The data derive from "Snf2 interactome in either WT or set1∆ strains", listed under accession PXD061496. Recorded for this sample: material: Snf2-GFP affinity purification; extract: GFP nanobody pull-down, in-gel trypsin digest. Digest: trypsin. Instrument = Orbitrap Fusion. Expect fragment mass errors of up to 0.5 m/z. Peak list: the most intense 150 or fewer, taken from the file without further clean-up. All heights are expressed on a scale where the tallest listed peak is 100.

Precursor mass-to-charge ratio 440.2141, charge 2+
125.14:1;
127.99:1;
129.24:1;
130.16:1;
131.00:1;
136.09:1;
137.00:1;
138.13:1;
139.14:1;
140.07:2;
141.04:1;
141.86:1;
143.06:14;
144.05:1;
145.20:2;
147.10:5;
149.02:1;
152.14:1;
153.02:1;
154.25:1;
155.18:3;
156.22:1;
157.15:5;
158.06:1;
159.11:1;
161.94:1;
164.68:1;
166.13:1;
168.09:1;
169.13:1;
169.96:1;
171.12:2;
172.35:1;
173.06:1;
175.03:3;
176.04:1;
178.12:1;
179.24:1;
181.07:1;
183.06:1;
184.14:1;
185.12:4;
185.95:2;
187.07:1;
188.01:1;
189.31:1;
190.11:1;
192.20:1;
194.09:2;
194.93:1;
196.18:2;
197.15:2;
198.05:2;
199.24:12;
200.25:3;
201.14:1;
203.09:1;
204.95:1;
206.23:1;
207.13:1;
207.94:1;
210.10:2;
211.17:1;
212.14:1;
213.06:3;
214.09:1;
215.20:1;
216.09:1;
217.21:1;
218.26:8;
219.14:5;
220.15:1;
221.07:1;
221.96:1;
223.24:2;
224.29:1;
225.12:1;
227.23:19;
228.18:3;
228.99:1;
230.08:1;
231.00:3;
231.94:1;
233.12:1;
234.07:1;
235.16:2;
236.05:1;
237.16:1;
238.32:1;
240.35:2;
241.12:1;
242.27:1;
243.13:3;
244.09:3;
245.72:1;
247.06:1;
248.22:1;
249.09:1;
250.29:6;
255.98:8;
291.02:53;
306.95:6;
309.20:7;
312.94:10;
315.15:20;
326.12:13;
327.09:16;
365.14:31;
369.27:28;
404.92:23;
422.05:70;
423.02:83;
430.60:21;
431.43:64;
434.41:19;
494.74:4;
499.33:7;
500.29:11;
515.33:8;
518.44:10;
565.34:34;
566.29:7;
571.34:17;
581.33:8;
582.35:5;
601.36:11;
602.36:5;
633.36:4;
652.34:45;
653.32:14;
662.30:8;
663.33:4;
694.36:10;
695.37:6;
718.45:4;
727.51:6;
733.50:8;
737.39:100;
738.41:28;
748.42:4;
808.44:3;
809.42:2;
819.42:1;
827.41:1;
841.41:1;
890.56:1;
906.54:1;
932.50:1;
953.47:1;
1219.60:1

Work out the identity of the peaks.
147.10 y(1) +K, 218.26 y(2) +A, 365.14 y(3) +F, 565.34 y(5) +EA, 737.39 y(6) +D(cam), 369.27 y(6)(2+), 808.44 y(7) +A, 404.92 y(7)(2+), 143.06 b(2) +AA, 315.15 b(3) +D(cam), 515.33 b(5) +EA, 662.30 b(6) +F, 733.50 b(7) +A, 431.43 parent-18(2+), 566.29 y(5) isotope, 663.33 b(6) isotope, 738.41 y(6) isotope, 809.42 y(7) isotope

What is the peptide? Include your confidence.
AAD(cam)EAFAK
P(correct): 0.90

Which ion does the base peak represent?
The annotation at m/z 737.39 is y(6), which stands for the last 6 residues (DEAFAK), charge 1+.

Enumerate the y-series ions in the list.
y1, y2, y3, y5, y6 and y7.

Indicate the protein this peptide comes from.
Ribosome-associated molecular chaperone SSB2 (SSB2, P40150), residues 531 to 538; it is shared, with other genes numbering 1.